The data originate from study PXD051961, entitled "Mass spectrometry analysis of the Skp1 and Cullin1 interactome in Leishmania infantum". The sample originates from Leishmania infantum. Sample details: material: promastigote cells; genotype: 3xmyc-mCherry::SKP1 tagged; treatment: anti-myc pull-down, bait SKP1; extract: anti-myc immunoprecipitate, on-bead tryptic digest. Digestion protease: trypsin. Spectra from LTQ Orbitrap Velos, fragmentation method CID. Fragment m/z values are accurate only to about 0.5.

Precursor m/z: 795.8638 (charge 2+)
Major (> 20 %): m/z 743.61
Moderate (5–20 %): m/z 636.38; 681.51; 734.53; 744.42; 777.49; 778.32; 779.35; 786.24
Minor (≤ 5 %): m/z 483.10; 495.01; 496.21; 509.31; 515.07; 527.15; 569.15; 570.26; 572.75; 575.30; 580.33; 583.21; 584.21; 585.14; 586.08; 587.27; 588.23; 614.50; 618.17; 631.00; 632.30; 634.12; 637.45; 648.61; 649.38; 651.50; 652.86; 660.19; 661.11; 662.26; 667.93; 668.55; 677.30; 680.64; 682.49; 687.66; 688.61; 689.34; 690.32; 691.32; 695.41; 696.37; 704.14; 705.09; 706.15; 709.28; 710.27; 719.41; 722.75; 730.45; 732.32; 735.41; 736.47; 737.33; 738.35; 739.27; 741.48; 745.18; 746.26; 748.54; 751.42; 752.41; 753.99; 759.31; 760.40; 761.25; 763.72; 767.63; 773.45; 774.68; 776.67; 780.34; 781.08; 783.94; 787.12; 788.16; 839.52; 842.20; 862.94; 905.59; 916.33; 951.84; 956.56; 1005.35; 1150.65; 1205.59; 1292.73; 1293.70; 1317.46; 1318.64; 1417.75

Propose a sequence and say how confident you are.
{"NPSSGNEGLVSC(cam)DVR": 0.95}

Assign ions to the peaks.
  743.61 b8
  744.42 b8 isotope
  636.38 y5
  637.45 y5 isotope

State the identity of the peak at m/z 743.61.
The signal at m/z 743.61 corresponds to b8, namely the first 8 residues (NPSSGNEG), charge 1+.

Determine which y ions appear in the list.
y5.

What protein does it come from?
Hypothetical_protein_-_conserved (LINF_280021500, A0A6L0XJ87), residues 176 to 190.